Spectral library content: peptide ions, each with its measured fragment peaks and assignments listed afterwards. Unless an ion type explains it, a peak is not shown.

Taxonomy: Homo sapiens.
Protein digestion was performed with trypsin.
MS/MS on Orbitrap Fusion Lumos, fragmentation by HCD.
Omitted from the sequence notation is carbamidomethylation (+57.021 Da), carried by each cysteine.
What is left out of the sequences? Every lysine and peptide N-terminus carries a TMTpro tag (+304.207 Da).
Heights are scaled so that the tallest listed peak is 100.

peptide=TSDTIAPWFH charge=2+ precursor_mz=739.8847
(110.071 : 38) [H immonium]
(120.081 : 8) [F immonium]
(156.077 : 100) [y1]
(285.134 : 11) [y2-H2O]
(303.145 : 63) [y2]
(586.277 : 23) [y4]
(608.322 : 18) [b3]
(709.370 : 39) [b4]
(822.454 : 46) [b5]
(893.491 : 60) [b6]
Estimated confidence: 99%

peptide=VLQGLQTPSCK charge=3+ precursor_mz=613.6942
(143.118 : 8) [internal GL-CO]
(157.097 : 7) [internal PS-CO]
(171.113 : 6) [internal GL]
(185.092 : 9) [internal PS]
(212.103 : 8) [internal QT-H2O]
(230.113 : 7) [internal QT]
(242.150 : 7) [internal LQ]
(299.171 : 5) [internal LQG]
(305.214 : 10) [whole tag]
(306.179 : 5) [y2++]
(349.694 : 3) [y3++]
(376.288 : 6) [a1]
(398.222 : 50) [y4++]
(404.283 : 34) [b1]
(439.740 : 3) [y5-H2O++]
(448.745 : 12) [y5++]
(451.320 : 37) [y1]
(503.768 : 4) [y6-H2O++]
(517.367 : 26) [b2]
(611.351 : 37) [y2]
(645.426 : 36) [b3]
(698.383 : 41) [y3]
(702.447 : 100) [b4]
(777.423 : 4) [y4-H2O]
(787.536 : 14) [a5]
(795.436 : 92) [y4]
(815.531 : 50) [b5]
(878.471 : 4) [y5-H2O]
(896.483 : 16) [y5]
(943.589 : 22) [b6]
(1007.517 : 4) [y6-NH3]
(1044.636 : 8) [b7]
Estimated confidence: 99%

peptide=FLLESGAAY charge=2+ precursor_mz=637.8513
(136.076 : 13) [Y immonium]
(182.081 : 29) [y1]
(216.098 : 7) [internal SGA]
(253.118 : 20) [y2]
(305.214 : 5) [whole tag]
(452.283 : 27) [b1]
(565.367 : 99) [b2]
(678.451 : 100) [b3]
(779.498 : 5) [a4]
(807.494 : 36) [b4]
(894.528 : 9) [b5]
(933.537 : 10) [b6-H2O]
(951.547 : 33) [b6]
(994.590 : 7) [a7]
(1022.584 : 15) [b7]
Estimated confidence: 99%